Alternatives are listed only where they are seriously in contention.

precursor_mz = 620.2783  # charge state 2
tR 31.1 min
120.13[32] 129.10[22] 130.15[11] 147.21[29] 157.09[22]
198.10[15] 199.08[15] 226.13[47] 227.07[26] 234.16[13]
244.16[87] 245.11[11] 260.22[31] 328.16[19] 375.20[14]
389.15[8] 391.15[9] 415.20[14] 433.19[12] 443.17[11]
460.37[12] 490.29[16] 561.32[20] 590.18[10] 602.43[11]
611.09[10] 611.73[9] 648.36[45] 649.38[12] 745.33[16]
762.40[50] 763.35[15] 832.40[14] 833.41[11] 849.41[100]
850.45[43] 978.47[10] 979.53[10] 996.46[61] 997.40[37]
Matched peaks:
- y1 +K, 147.21
- y2 +I, 260.22
- y3 +D, 375.20
- y4 +D, 490.29
- y5 +A, 561.32
- y6 +S, 648.36
- y7 +N, 762.40
- y8 +S, 849.41
- y9 +F, 996.46
- b2 +[Acetyl]-SN, 244.16
- b3 +F, 391.15
- y1-H2O, 129.10
- y7-NH3, 745.33
- y8-NH3, 832.40
- y9-H2O, 978.47
- b2-H2O, 226.13
- Imm-F, 120.13
- y6 13C, 649.38
- y7 13C, 763.35
- y8 13C, 850.45
- y9 13C, 997.40
Peptide candidates:
1. [Acetyl]-SNFSNSADDIK: 85%
Modifications: acetylation on the N-terminus
Formula: C51H78N14O22
Theoretical neutral mass: 1238.5415 Da
Precursor mass error: +0.4 ppm
Cleavages seen: 9 of 10
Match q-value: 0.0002
Protein: Chromobox protein homolog 5 (CBX5, P45973)
Residues: 92-102

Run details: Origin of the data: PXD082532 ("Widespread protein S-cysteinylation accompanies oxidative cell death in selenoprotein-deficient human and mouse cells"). Organisms in this study: Homo sapiens and Mus musculus. The study asks whether disrupting selenocysteine metabolism upstream of GPX4 drives oxidative cell death, measuring protein S-cysteinylation. PSTK-knockout human HT-1080 cells and Txnrd1-knockout mouse Pfa1 cells were treated with or without buthionine sulfoximine to deplete glutathione, in the presence of liproxstatin-1, and cysteinylated, NEM-capped and unmodified cysteines were quantified in the same run. Recorded for this sample: extract: in-gel tryptic digest. Proteins were digested with trypsin. Fragment spectra were generated by HCD and measured on Orbitrap Fusion Lumos. Low-resolution MS/MS; allow 0.5 m/z on fragment masses.